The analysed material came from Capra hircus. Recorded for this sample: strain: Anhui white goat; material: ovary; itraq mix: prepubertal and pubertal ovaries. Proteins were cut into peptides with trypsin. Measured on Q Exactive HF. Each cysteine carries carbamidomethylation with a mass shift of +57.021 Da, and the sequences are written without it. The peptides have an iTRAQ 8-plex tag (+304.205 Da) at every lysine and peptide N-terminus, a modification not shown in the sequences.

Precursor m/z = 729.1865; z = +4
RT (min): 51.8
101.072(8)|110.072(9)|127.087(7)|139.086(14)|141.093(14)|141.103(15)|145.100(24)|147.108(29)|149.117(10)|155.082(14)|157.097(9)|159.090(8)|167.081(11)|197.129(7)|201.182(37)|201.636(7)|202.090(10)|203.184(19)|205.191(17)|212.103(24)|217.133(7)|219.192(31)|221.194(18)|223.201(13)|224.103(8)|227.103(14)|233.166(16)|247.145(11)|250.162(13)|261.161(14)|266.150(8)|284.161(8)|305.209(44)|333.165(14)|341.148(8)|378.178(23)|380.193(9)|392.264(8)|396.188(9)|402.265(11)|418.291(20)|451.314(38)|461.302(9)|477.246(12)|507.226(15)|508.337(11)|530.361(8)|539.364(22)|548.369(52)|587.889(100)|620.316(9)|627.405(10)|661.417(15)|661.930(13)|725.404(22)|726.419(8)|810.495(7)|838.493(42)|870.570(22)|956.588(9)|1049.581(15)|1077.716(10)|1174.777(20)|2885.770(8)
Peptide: PPPELPGGPSVFIFPPKPK [confident]
Modified residues: only the fixed ones; Molecular formula: C120[13C]21H221N30[15N]3O32; Theoretical neutral mass: 2912.7296 Da; Intensity explained: 44%; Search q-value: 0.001; Observed mass: 2912.717 Da; Termini: one end was not made by the enzyme; Order not fixed by the main ion series: P2-E4, P6-G8, P9-I13, P16-K17
Peak assignments: 212.103 internal PGG, 266.150 internal PSV-18, 284.161 internal PSV, 305.209 whole tag, 392.264 y_5^3, 396.188 internal PGGPS, 402.265 b_1, 451.314 y_1, 530.361 y_2-18, 539.364 y_4^2, 548.369 y_2, 587.889 y_5^2, 627.405 internal PPK, 661.417 y_6^2, 725.404 b_4, 810.495 a_5, 838.493 b_5, 1049.581 b_8, 1077.716 y_4, 1174.777 y_5